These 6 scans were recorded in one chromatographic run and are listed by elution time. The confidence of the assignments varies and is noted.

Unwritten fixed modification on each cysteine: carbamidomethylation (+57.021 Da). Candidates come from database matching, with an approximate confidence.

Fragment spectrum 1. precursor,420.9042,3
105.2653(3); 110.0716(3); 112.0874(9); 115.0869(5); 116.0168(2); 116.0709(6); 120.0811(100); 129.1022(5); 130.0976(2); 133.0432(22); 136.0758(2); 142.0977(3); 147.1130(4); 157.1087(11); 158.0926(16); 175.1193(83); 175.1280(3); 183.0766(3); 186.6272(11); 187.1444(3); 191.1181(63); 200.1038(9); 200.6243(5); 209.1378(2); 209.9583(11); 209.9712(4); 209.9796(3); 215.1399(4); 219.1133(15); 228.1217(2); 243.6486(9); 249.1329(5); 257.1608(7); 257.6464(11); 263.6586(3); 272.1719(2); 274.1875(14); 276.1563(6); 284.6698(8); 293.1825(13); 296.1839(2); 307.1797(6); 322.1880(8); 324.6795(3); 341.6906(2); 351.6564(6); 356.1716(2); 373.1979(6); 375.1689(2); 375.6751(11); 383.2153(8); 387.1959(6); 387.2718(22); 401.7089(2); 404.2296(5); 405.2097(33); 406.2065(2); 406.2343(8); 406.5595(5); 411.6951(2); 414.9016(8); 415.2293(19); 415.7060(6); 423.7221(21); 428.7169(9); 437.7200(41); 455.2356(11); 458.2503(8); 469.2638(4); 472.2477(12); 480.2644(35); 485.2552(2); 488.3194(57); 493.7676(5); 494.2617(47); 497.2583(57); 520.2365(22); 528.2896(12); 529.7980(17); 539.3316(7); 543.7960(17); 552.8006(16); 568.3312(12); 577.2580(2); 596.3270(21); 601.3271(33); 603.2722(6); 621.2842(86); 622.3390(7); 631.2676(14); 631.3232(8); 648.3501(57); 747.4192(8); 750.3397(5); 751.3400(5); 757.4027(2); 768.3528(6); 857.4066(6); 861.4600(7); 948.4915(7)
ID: RRSNVCTLVR
Estimated confidence: 99%
Peak labels: immonium R-17 = 112.0874, immonium C(cam) = 133.0432, b2(2+) = 157.1087, y1-17 = 158.0926, y1 = 175.1193, int. TL-28 = 187.1444, b3(2+) = 200.6243, int. TL = 215.1399, b4-17(2+) = 249.1329, y2-17 = 257.1608, b4(2+) = 257.6464, y2 = 274.1875, b2-17 = 296.1839, b5(2+) = 307.1797, y5(2+) = 324.6795, int. CTL = 375.1689, b3-17 = 383.2153, b6(2+) = 387.1959, y3 = 387.2718, precursor-18(3+) = 414.9016, precursor-17(3+) = 415.2293, b7-18(2+) = 428.7169, b7(2+) = 437.7200, b8-18(2+) = 485.2552, y4 = 488.3194, b8(2+) = 494.2617, b4-17 = 497.2583, b9(2+) = 543.7960, y9(2+) = 552.8006, b5-17 = 596.3270, y5-17 = 631.3232, y5 = 648.3501, y6 = 747.4192, b7-17 = 857.4066, y7 = 861.4600, y8 = 948.4915

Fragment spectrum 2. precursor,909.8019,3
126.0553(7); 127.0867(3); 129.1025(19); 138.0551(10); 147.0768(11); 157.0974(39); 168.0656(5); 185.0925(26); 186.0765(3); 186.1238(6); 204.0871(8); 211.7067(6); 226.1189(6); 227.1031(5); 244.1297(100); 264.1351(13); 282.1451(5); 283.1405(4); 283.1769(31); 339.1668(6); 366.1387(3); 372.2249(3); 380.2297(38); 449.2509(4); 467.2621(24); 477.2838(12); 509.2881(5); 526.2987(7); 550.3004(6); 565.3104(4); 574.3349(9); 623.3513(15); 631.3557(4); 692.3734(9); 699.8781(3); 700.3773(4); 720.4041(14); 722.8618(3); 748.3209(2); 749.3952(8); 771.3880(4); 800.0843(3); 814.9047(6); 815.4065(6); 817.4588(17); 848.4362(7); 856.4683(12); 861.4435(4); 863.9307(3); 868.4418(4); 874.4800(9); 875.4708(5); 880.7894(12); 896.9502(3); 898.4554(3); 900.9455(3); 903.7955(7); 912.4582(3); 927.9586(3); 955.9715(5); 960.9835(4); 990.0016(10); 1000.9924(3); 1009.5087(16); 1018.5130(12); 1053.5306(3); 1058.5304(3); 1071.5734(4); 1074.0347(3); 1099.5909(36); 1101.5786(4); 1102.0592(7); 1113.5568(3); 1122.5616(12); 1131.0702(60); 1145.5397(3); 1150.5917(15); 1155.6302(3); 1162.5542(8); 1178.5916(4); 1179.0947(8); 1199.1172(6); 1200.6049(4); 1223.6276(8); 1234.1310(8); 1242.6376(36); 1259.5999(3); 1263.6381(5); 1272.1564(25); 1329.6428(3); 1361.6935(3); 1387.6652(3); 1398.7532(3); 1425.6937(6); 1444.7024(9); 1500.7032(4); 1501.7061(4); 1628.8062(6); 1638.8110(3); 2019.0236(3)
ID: SPPGKPQGPPQQ[+0.9840]EGNKPQGPPPPGKPQ
Estimated confidence: 70%
Other candidates: SPPGKPQGPPQ[+0.9840]QEGNKPQGPPPPGKPQ (30%)
The doubt is over which residue is modified.
Peak labels for the first candidate: y1 = 147.0768, a2 = 157.0974, b2 = 185.0925, int. GK = 186.1238, y2-18 = 226.1189, y2-17 = 227.1031, y2 = 244.1297, b3-18 = 264.1351, b3 = 282.1451, int. PQG = 283.1405, int. PGK = 283.1769, b4 = 339.1668, y3 = 372.2249, int. PPGK = 380.2297, b5-18 = 449.2509, b5 = 467.2621, int. PPGKP = 477.2838, y5 = 526.2987, y11(2+) = 550.3004, int. PGKPQG = 565.3104, int. PPPPGK = 574.3349, y6 = 623.3513, b7 = 692.3734, y14(2+) = 699.8781, y14(2+)+i = 700.3773, y7 = 720.4041, b8 = 749.3952, b16(2+) = 814.9047, b16(2+)+i = 815.4065, y8 = 817.4588, y25(3+) = 848.4362, y9 = 874.4800, y26(3+) = 880.7894, precursor-18(3+) = 903.7955, b19(2+) = 955.9715, y19(2+) = 990.0016, y20-18(2+) = 1009.5087, y20(2+) = 1018.5130, y21-17(2+) = 1074.0347, y11 = 1099.5909, y22-17(2+) = 1122.5616, y22(2+) = 1131.0702, b24(2+) = 1178.5916, b24(2+)+i = 1179.0947, b12 = 1200.6049, y24(2+) = 1223.6276, b25-17(2+) = 1234.1310, b25(2+) = 1242.6376, y25-17(2+) = 1263.6381, y25(2+) = 1272.1564, b13 = 1329.6428, y14 = 1398.7532, b15 = 1500.7032, b15+i = 1501.7061, b16 = 1628.8062

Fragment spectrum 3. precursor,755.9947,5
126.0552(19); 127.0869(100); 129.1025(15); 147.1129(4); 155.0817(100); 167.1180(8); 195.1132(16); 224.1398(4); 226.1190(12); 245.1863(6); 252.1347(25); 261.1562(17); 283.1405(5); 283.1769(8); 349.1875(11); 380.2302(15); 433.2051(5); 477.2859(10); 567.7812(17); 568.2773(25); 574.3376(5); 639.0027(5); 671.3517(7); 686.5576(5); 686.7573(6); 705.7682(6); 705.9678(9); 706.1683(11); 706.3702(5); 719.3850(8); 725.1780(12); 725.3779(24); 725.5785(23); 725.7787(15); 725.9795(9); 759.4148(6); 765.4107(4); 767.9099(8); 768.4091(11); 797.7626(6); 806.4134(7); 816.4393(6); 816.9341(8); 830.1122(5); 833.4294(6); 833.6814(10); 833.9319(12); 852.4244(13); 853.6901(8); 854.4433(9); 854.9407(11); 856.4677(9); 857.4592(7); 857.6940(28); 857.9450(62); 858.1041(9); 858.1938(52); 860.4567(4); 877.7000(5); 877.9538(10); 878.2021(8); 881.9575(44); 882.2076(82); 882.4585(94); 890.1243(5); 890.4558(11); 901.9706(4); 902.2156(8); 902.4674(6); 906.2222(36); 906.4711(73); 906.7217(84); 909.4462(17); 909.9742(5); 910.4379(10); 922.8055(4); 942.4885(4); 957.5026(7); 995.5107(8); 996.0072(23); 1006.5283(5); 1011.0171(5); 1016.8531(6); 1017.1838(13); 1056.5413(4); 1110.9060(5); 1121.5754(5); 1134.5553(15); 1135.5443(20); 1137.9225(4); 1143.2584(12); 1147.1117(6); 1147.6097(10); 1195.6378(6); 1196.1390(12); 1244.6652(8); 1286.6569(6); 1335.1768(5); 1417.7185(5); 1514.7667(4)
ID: GPPPPPGKPQGPPPQGGNKPQGPPPPGKPQ[+0.9840]GPPPQGDNK
Estimated confidence: 95%
Peak labels: a2 = 127.0869, y1-18 = 129.1025, y1 = 147.1129, b2 = 155.0817, a3 = 224.1398, b3 = 252.1347, y2 = 261.1562, int. PQG = 283.1405, int. PGK = 283.1769, b4 = 349.1875, int. PPGK = 380.2302, y4 = 433.2051, int. PPPGK = 477.2859, y11(2+) = 568.2773, int. PPPPGK = 574.3376, y36(5+) = 705.7682, y36(5+)+i = 705.9678, y36(5+)+2i = 706.1683, y36(5+)+3i = 706.3702, y37(5+) = 725.1780, y37(5+)+i = 725.3779, y37(5+)+2i = 725.5785, y37(5+)+3i = 725.7787, y16(2+) = 806.4134, y8 = 852.4244, y17(2+) = 854.9407, y26(3+) = 858.1041, y27(3+) = 890.4558, y9 = 909.4462, y28(3+) = 922.8055, y20(2+) = 996.0072, y31(3+) = 1016.8531, y31(3+)+i = 1017.1838, y34(3+) = 1110.9060, y11 = 1135.5443, y35(3+) = 1143.2584, y26(2+) = 1286.6569, y27(2+) = 1335.1768, y14 = 1417.7185, y15 = 1514.7667

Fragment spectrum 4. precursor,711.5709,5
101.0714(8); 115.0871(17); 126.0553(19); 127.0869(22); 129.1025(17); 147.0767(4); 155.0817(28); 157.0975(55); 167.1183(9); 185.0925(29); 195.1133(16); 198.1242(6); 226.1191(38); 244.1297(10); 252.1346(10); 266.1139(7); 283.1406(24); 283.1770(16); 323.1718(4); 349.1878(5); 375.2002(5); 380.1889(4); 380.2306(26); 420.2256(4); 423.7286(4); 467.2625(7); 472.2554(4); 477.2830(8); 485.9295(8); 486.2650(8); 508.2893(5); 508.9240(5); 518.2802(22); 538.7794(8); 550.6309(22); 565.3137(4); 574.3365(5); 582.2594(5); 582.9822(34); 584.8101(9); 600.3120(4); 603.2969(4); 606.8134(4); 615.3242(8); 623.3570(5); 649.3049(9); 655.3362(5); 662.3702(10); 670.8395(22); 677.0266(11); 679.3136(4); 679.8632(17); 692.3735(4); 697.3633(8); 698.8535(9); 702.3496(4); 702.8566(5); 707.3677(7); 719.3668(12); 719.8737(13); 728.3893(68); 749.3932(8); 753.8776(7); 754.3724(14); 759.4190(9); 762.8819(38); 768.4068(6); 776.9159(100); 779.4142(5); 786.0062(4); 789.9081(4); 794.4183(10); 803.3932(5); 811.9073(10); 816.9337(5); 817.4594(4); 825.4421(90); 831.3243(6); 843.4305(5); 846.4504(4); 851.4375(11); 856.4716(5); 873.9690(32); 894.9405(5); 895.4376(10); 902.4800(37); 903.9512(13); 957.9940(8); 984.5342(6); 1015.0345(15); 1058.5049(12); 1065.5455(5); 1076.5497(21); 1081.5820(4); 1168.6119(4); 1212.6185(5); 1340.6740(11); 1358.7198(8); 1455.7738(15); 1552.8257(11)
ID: SPPGKPQGPPPQGGNQPQGPPPPPGKPQGPPPQGGNK as its M+1 isotope
Estimated confidence: 90%
Peak labels: immonium Q = 101.0714, int. PG-28 = 127.0869, y1-18 = 129.1025, int. PG = 155.0817, a2 = 157.0975, int. PP-28 = 167.1183, b2 = 185.0925, int. PP = 195.1133, int. PQ-28 = 198.1242, int. PQ = 226.1191, y2-17 = 244.1297, y5(2+) = 252.1346, int. PQG = 283.1406, int. PGK = 283.1770, int. PPQ = 323.1718, y7(2+) = 349.1878, y4 = 375.2002, int. PPGK = 380.2306, int. PPPQ = 420.2256, b9(2+) = 423.7286, b5 = 467.2625, b10(2+) = 472.2554, int. PPGKP = 477.2830, y15(3+) = 485.9295, y15(3+)+i = 486.2650, int. PGKPQ = 508.2893, y16(3+) = 518.2802, y11(2+) = 538.7794, y17(3+) = 550.6309, int. PGKPQG = 565.3137, int. PPPPGK = 574.3365, y18(3+) = 582.9822, b12(2+) = 584.8101, y6 = 600.3120, y21(3+) = 677.0266, y14(2+) = 679.8632, b7 = 692.3735, y7 = 697.3633, b15(2+) = 698.8535, y15-17(2+) = 719.8737, y15(2+) = 728.3893, b8 = 749.3932, b16-18(2+) = 753.8776, b16-17(2+) = 754.3724, b16(2+) = 762.8819, y16-17(2+) = 768.4068, y16(2+) = 776.9159, y8 = 794.4183, y17-17(2+) = 816.9337, y17(2+) = 825.4421, b9 = 846.4504, y9 = 851.4375, y18(2+) = 873.9690, b19-18(2+) = 894.9405, b19-17(2+) = 895.4376, y19(2+) = 902.4800, b19(2+) = 903.9512, y20-17(2+) = 957.9940, y21(2+) = 1015.0345, y11 = 1076.5497, b12 = 1168.6119, y14 = 1358.7198, y15 = 1455.7738, y16 = 1552.8257

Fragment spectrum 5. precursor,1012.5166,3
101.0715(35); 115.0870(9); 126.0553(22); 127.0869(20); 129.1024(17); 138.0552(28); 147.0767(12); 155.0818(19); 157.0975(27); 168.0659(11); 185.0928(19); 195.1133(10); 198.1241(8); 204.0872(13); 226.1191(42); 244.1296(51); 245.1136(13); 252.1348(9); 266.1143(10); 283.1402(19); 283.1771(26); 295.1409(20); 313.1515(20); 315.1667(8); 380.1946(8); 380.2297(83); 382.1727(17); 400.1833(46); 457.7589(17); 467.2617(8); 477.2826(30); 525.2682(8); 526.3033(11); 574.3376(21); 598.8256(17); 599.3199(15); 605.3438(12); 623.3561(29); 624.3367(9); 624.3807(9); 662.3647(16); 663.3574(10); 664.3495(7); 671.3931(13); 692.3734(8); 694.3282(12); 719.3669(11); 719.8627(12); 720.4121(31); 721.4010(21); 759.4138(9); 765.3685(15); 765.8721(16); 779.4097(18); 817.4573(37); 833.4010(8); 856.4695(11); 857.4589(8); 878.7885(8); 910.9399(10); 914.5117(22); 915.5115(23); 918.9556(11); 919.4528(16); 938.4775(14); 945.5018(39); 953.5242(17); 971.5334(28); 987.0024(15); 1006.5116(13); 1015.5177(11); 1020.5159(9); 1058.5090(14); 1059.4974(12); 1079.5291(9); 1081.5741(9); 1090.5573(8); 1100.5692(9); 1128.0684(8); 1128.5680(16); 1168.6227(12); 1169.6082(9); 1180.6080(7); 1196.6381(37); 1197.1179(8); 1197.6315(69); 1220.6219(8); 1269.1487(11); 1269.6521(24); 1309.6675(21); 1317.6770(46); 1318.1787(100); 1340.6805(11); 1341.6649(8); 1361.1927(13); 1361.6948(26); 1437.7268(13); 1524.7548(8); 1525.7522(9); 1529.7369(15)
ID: SARSPPGKPQGPPPQGGNQPQ[+0.9840]GPPPPPGKPQ
Estimated confidence: 85%
Peak labels: immonium Q = 101.0715, y1 = 147.0767, y2-18 = 226.1191, y2 = 244.1296, int. PPG = 252.1348, int. PQG = 283.1402, int. PGK = 283.1771, int. PQGP = 380.1946, int. PPGK = 380.2297, y9(2+) = 457.7589, int. PPGKP = 477.2826, y5 = 526.3033, int. PPPPGK = 574.3376, y12(2+) = 599.3199, int. PPGKPQ = 605.3438, y6 = 623.3561, y13(2+) = 663.3574, y7 = 720.4121, y8 = 817.4573, y9 = 914.5117, y9+i = 915.5115, y19(2+) = 938.4775, y10 = 971.5334, y20(2+) = 987.0024, precursor-18(3+) = 1006.5116, y21(2+) = 1015.5177, y22(2+) = 1079.5291, y11 = 1100.5692, y23(2+) = 1128.0684, y23(2+)+i = 1128.5680, y12-17 = 1180.6080, y12 = 1197.6315, y25(2+) = 1220.6219, y26(2+) = 1269.1487, y26(2+)+i = 1269.6521, y27(2+) = 1317.6770, y27(2+)+i = 1318.1787, y28(2+) = 1361.1927, y28(2+)+i = 1361.6948

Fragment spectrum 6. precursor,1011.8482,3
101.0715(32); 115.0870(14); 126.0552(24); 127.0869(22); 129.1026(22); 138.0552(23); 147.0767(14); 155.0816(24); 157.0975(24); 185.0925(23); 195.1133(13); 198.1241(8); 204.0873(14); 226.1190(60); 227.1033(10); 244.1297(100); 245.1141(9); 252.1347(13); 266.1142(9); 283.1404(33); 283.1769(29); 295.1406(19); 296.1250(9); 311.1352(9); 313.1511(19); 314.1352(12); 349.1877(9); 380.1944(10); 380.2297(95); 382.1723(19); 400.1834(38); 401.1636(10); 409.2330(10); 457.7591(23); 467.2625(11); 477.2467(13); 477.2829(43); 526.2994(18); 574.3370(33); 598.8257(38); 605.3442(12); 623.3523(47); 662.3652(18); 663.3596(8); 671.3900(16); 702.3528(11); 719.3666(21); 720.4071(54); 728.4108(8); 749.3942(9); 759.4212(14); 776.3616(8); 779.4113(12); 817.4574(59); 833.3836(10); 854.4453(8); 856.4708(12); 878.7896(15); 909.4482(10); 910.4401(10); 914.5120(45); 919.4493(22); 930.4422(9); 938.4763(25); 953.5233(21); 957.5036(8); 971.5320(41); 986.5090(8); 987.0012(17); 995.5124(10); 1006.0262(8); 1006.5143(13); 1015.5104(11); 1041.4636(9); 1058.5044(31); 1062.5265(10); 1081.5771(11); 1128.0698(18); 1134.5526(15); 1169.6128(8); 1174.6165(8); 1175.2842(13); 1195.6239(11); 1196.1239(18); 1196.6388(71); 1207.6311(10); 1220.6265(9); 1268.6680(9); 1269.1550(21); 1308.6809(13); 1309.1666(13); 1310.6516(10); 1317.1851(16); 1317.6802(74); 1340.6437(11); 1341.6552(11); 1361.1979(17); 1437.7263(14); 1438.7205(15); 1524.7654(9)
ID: SPQSPPGKPQGPPPQGGNQ[+0.9840]PQGPPPPPGKPQ
Estimated confidence: 40%
Other candidates: SPQSPPGKPQGPPPQGGN[+0.9840]QPQGPPPPPGKPQ (30%); SPQSPPGKPQGPPPQ[+0.9840]GGNQPQGPPPPPGKPQ (25%)
The doubt is over which residue is modified.
Peak labels for the first candidate: immonium Q = 101.0715, int. PG-28 = 127.0869, y1 = 147.0767, int. PG = 155.0816, a2 = 157.0975, b2 = 185.0925, int. PP = 195.1133, y2-18 = 226.1190, y2-17 = 227.1033, y2 = 244.1297, int. PPG = 252.1347, int. PQG = 283.1404, int. PGK = 283.1769, b3-18 = 295.1406, b3-17 = 296.1250, b3 = 313.1511, int. GPPP = 349.1877, int. PQGP = 380.1944, int. PPGK = 380.2297, b4-18 = 382.1723, b4 = 400.1834, y8(2+) = 409.2330, y9(2+) = 457.7591, int. PQGPP = 477.2467, int. PPGKP = 477.2829, y5 = 526.2994, int. PPPPGK = 574.3370, y12(2+) = 598.8257, int. PPGKPQ = 605.3442, y6 = 623.3523, y7 = 720.4071, b8 = 779.4113, y8 = 817.4574, b19-18(2+) = 910.4401, y9 = 914.5120, b19(2+) = 919.4493, y19(2+) = 938.4763, y10 = 971.5320, b10-18 = 986.5090, y20(2+) = 987.0012, y21(2+) = 1015.5104, y23(2+) = 1128.0698, y12 = 1196.6388, y25(2+) = 1220.6265, y26(2+) = 1269.1550, y27-17(2+) = 1309.1666, y27(2+) = 1317.6802, y28(2+) = 1361.1979

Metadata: The sample derives from Homo sapiens. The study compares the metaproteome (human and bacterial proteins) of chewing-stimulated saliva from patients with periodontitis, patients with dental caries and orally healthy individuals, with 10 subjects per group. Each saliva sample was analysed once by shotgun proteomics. The sample: material: stimulated saliva; extract: LysC and trypsin digest; method: nano-LC C18 reversed phase, Q Exactive HF, top12 DDA HCD. Ion dissociation was performed by HCD.